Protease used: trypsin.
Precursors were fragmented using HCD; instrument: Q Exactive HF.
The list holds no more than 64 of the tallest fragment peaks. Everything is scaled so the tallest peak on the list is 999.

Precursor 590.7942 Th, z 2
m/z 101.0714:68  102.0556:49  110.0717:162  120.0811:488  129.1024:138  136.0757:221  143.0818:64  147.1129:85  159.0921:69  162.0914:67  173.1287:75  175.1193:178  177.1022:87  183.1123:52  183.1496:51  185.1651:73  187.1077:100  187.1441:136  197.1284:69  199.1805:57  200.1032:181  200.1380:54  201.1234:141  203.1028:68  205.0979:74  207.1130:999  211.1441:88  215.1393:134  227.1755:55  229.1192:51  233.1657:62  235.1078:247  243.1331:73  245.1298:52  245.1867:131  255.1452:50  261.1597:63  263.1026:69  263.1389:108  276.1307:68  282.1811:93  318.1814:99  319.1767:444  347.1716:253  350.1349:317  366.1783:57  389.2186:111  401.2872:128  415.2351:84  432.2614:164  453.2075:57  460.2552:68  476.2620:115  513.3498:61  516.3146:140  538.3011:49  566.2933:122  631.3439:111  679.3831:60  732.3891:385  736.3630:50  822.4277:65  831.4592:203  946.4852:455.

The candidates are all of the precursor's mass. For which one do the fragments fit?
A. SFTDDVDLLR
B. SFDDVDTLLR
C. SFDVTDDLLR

Answer: C (SFDVTDDLLR).

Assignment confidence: confident, 99%
Peak identities: a2 at 207.1130; imm(F) at 120.0811; y8 at 946.4852; y6 at 732.3891; b3 at 350.1349; b2 at 235.1078; y7 at 831.4592; y1 at 175.1193; int(VT) at 201.1234; y4 at 516.3146; y3 at 401.2872; y5 at 631.3439; int(VT-CO) at 173.1287; int(FD) at 263.1026; int(LL-CO) at 199.1805; int(LL) at 227.1755; int(VT-H2O) at 183.1123; int(DL) at 229.1192